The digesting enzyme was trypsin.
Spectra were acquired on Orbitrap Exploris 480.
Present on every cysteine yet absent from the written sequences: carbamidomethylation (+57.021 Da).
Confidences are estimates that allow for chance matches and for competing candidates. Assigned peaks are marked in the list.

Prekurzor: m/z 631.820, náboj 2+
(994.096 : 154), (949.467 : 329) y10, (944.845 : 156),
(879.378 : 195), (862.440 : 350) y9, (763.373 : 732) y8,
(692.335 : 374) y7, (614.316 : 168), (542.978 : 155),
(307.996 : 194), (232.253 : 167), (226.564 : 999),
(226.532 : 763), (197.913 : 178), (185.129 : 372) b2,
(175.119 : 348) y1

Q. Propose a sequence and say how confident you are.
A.
#1 LAESVAGGQSSTR (prob. 0.99)

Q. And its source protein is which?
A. Serine/threonine-protein phosphatase (FOMPIDRAFT_73079, S8EKY3, Fomitopsis schrenkii), residues 627 to 639.